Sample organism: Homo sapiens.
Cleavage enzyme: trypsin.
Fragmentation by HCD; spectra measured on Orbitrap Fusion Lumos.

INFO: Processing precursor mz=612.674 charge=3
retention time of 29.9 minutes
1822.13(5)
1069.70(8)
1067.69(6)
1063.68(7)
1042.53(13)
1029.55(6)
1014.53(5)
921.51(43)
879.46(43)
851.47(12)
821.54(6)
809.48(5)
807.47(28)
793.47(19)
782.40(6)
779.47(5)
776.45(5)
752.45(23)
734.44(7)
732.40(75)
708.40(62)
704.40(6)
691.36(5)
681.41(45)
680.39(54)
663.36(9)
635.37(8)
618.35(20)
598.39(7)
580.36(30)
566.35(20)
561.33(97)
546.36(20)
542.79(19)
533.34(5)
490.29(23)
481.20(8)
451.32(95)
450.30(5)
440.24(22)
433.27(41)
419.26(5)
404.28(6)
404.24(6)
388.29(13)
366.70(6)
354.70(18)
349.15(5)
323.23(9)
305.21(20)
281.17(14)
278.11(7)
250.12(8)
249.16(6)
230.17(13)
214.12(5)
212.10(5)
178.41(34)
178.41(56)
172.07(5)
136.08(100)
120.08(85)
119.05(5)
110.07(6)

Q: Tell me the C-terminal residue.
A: Lysine, symbol K.

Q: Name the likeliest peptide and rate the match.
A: (+304.21)-QQFVNYATEK(+304.21) [confident]

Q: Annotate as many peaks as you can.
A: [(136.08, "immonium Y"), (561.33, "b2"), (451.32, "y1"), (120.08, "immonium F"), (708.40, "b3"), (681.41, "y3"), (921.51, "b5"), (433.27, "b1"), (580.36, "y2"), (807.47, "b4"), (752.45, "y4"), (305.21, "intact tag"), (250.12, "int. NY-CO"), (278.11, "int. NY"), (734.44, "y4-H2O"), (1029.55, "y6"), (533.34, "a2"), (779.47, "a4"), (349.15, "int. NYA"), (214.12, "int. VN")]

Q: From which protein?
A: Mitofusin-1 (MFN1, Q8IWA4), residues 644 to 653.